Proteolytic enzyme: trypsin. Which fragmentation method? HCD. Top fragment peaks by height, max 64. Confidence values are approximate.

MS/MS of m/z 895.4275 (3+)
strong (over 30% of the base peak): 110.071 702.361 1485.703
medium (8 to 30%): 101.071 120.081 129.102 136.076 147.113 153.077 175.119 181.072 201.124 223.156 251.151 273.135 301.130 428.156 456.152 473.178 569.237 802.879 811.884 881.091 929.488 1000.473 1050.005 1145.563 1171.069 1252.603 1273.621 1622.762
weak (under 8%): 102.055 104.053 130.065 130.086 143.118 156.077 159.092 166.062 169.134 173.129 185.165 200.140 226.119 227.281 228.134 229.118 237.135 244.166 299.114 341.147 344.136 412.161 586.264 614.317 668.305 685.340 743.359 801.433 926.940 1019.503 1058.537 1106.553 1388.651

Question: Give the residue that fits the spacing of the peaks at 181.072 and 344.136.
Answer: The residue matching the gap of 163.064 is tyrosine (Y), residue mass 163.063.

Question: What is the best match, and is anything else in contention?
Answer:
#1 (carb)-HYEIVFMVHPDQSEQVPGMIER, 0.85

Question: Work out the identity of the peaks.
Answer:
Q immonium: 101.071
E immonium: 102.055
M immonium: 104.053
H immonium: 110.071
F immonium: 120.081
Y immonium: 136.076
a1: 153.077
y1: 175.119
b1: 181.072
internal QV-CO: 200.140
internal QV: 228.134
internal VH: 237.135
internal PDQ: 341.147
b2: 344.136
b3: 473.178
b4: 586.264
y6: 702.361
y13 2+: 743.359
y7: 801.433
y14-H2O 2+: 802.879
y14 2+: 811.884
y16 2+: 926.940
y8: 929.488
y17 2+: 1000.473
y18 2+: 1050.005
y9: 1058.537
y19 2+: 1106.553
y10: 1145.563
y20 2+: 1171.069
y21 2+: 1252.603
y11: 1273.621
y12: 1388.651
y13: 1485.703
y14: 1622.762

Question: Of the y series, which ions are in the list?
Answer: y1, y6, y7, y8, y9, y10, y11, y12, y13, y14, y16, y17, y18, y19, y20 and y21.

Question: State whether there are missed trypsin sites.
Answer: The peptide contains none.